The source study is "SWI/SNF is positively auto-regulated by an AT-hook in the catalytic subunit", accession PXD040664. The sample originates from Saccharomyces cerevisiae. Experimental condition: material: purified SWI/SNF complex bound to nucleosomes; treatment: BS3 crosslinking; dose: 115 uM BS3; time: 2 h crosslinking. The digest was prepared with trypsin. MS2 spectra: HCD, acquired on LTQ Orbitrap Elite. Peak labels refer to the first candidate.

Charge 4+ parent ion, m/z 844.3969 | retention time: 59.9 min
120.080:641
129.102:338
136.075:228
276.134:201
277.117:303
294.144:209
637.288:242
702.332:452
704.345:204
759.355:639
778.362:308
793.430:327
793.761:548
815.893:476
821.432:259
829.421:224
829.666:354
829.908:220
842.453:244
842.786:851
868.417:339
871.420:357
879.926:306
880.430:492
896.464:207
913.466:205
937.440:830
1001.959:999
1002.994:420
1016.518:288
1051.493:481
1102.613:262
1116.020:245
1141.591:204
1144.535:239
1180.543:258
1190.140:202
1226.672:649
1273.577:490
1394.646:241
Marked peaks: immonium F at 120.080, internal-FE at 277.117, b10++ at 637.288, y11++ at 702.332, y5 at 704.345, y12++ at 759.355, y13++ at 815.893, b7 at 868.417, y14-NH3++ at 871.420, y14++ at 879.926, y14++ M+1 at 880.430, y15++ at 937.440, y16++ at 1001.959, y17++ at 1051.493, y18++ at 1116.020, b9 at 1144.535, y19++ at 1180.543, b10 at 1273.577
First choice: IC[Carbamidomethyl]NHPFVFEEVEDQINPTRETN[Deamidated]DDIWR
Match probability: 0.85
Molecular formula: C147H216N40O50S
Mass error: +8.1 ppm
Explained intensity: 53%
Bonds covered: 11 of 26
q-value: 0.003
From protein: Transcription regulatory protein SNF2 (SNF2, P22082)
Location: 1058-1084
Stretches of unproven order: I1-V7, P17-N22, D23-R27